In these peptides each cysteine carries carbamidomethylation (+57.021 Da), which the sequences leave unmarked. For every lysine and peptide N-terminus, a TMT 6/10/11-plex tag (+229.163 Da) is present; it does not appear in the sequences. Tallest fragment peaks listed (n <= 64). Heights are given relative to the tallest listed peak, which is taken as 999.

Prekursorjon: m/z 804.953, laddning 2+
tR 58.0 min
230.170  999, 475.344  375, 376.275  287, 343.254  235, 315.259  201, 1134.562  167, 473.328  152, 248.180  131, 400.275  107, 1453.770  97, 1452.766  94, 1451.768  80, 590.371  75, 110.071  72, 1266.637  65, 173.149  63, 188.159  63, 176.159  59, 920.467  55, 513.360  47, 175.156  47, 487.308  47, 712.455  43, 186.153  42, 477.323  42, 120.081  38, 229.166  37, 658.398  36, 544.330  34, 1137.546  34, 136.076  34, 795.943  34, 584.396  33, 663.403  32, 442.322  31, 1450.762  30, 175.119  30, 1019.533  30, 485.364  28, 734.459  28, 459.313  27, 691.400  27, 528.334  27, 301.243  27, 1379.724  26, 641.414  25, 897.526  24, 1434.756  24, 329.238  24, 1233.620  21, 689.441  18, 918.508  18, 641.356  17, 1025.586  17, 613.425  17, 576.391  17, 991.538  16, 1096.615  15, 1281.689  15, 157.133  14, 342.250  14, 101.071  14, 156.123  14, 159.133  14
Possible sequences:
1) IGSGFDNVDVK, 99%
Mods: only the fixed ones
Elemental formula: C66[13C]8H119N15[15N]2O22
Calculated mass: 1607.8925 Da
Explained intensity: 62%
Backbone bonds with an ion: 9 of 10
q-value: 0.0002
From protein: C-terminal binding protein 1 (ctbp1, A0A669DVJ4)
Species: Oreochromis niloticus
Labelled peaks:
230.170  999 <intact tag>, 475.344  375 <y2+>, 376.275  287 <y1+>, 343.254  235 <b1+>, 315.259  201 <a1+>, 1134.562  167 <b9+>, 473.328  152 <?>, 248.180  131 <?>, 400.275  107 <b2+>, 1453.770  97 <?>, 1452.766  94 <?>, 1451.768  80 <?>, 590.371  75 <y3+>, 110.071  72 <?>, 1266.637  65 <?>, 173.149  63 <?>, 188.159  63 <?>, 176.159  59 <?>, 920.467  55 <b7+>, 513.360  47 <?>, 175.156  47 <?>, 487.308  47 <b3+>, 712.455  43 <?>, 186.153  42 <?>, 477.323  42 <?>, 120.081  38 <Imm-F>, 229.166  37 <?>, 658.398  36 <?>, 544.330  34 <b4+>, 1137.546  34 <?>, 136.076  34 <?>, 795.943  34 <precursor-H2O++>, 584.396  33 <?>, 663.403  32 <a5+>, 442.322  31 <?>, 1450.762  30 <?>, 175.119  30 <?>, 1019.533  30 <b8+>, 485.364  28 <?>, 734.459  28 <?>, 459.313  27 <a3+>, 691.400  27 <b5+>, 528.334  27 <?>, 301.243  27 <?>, 1379.724  26 <?>, 641.414  25 <?>, 897.526  24 <?>, 1434.756  24 <?>, 329.238  24 <?>, 1233.620  21 <b10+>, 689.441  18 <y4+>, 918.508  18 <y6+>, 641.356  17 <?>, 1025.586  17 <?>, 613.425  17 <?>, 576.391  17 <?>, 991.538  16 <a8+>, 1096.615  15 <?>, 1281.689  15 <?>, 157.133  14 <?>, 342.250  14 <?>, 101.071  14 <?>, 156.123  14 <?>, 159.133  14 <?>

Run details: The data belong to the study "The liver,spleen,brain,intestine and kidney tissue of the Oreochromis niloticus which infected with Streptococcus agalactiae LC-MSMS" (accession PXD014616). Sample species: Oreochromis niloticus niloticus. Nile tilapia were infected with a virulent Streptococcus agalactiae strain (HN016) or its attenuated passage-derived strain (YM001), alongside uninfected controls, to study how the pathogen causes acute meningitis. Host tissues were analysed by TMT-labelled quantitative proteomics with high-pH peptide fractionation. Recorded for this sample: fraction: 10. Proteolysis was carried out with trypsin. Setup: Q Exactive, HCD.